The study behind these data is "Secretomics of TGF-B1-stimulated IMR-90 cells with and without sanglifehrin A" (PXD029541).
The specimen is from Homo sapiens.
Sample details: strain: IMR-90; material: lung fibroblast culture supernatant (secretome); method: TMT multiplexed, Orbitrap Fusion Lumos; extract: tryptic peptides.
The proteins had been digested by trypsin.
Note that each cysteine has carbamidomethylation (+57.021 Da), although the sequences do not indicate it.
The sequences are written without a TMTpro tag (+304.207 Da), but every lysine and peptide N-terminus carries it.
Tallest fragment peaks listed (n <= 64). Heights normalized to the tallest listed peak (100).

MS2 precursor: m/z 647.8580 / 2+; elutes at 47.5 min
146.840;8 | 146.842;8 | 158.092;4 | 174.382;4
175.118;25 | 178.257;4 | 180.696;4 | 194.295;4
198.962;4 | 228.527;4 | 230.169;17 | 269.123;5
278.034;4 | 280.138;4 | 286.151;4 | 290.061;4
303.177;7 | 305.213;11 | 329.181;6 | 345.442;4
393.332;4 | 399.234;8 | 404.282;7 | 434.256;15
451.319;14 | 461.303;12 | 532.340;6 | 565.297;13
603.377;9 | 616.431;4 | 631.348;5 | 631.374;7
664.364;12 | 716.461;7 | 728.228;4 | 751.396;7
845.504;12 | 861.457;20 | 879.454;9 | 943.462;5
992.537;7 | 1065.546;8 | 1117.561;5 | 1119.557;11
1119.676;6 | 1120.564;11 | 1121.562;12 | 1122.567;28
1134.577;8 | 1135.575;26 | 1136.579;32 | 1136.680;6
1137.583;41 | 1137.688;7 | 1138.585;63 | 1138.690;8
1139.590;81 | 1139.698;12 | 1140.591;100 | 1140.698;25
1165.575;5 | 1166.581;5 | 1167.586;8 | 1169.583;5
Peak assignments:
175.118 → y(1) +R
303.177 → y(2) +Q
631.348 → y(5) +SQL
861.457 → y(7) +MV
434.256 → b(1) +E
565.297 → b(2) +M
664.364 → b(3) +V
751.396 → b(4) +S
879.454 → b(5) +Q
992.537 → b(6) +L
158.092 → y(1)-NH3
286.151 → y(2)-NH3
399.234 → y(3)-NH3
305.213 → intact tag
Peptide call: EMVSQLQR, 99%
Chemical formula: C48[13C]7H96N14[15N]2O17S
Monoisotopic mass: 1293.7036 Da
Mass error: -1.6 ppm
Protein: Stanniocalcin-2 (STC2, O76061)
Residues the ladder does not order: none